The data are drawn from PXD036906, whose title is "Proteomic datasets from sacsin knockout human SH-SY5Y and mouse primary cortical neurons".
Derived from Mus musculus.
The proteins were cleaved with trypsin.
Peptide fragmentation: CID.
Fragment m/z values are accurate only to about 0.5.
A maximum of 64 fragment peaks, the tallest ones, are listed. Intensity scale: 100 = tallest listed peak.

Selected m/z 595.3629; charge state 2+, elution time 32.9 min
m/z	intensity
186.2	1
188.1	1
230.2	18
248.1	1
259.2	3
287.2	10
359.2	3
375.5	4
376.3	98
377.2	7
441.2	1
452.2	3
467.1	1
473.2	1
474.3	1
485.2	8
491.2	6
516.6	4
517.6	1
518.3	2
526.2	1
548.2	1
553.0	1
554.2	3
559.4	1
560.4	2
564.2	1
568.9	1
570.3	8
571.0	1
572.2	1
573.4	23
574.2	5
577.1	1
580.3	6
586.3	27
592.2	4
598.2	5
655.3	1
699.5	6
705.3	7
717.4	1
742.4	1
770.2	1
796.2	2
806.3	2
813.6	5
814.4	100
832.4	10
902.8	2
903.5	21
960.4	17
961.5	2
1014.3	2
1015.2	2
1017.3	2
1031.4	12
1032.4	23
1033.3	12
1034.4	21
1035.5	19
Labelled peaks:
376.3  y1
491.2  y2
592.2  y3
705.3  y4
903.5  y6
452.2  y6++
287.2  b1
485.2  b3
598.2  b4
699.5  b5
814.4  b6
359.2  y1-NH3
580.3  b4-H2O
259.2  a1
570.3  a4
586.3  precursor-H2O++
377.2  y1 13C
Sequences that fit:
#1 (+229.16)-GPTITDK(+229.16): 99%
Error: -0.6 ppm
Source protein: Potassium voltage-gated channel subfamily KQT member 2 (Kcnq2, Q9Z351)
Protein positions: 605-611
Measured neutral mass: 1188.711 Da